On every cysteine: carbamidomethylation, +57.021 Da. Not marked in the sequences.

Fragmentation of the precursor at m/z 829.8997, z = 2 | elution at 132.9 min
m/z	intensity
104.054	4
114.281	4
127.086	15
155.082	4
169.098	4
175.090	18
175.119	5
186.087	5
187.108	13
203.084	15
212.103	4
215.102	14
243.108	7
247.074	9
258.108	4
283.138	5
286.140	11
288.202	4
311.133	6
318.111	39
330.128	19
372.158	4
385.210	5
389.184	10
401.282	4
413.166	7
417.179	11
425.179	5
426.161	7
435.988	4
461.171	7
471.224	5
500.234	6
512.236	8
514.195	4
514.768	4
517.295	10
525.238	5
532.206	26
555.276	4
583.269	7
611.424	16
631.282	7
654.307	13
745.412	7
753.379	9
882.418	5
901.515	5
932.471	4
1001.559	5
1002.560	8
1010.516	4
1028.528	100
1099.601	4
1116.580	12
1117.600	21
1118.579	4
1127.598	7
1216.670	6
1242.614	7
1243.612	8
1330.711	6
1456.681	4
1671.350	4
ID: AMDVDVPGEEVAAVEK (probable, 90%)
PTMs: none | Elemental formula: C70H115N17O27S | Theoretical neutral mass: 1657.7869 Da | Intensity explained: 63% | Bond coverage: 7 of 15 | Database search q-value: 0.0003 | Observed mass: 1657.785 Da | Order not fixed by the main ion series: A1-M2, P7-E9, E10-V11, A12-K16
Peak identities:
- 517.295: y5
- 745.412: y7
- 1028.528: y10
- 514.768: y10(2+)
- 1127.598: y11
- 1242.614: y12
- 203.084: b2
- 318.111: b3
- 417.179: b4
- 532.206: b5
- 631.282: b6
- 1010.516: y10-H2O
- 514.195: b5-H2O
- 175.090: a2
- 389.184: a4
- 127.086: int PG-CO
- 155.082: int PG
- 187.108: int DV-CO
- 215.102: int DV
- 247.074: int MD
- 330.128: int DVD
- 413.166: int PGEE
- 461.171: int MDVD
- 512.236: int PGEEV
- 583.269: int PGEEVA
- 104.054: imm. M
- 1243.612: y12 13C

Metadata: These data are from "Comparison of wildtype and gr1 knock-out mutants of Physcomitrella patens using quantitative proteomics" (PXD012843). This sample is of Physcomitrium patens origin. The sample: material: protonema; treatment: high light; time: 1 h; mixed genotypes: wild type background (plastid roGFP2 sensor line) and gr1 knockout. Digestion was done with trypsin. These are HCD spectra acquired on Q Exactive.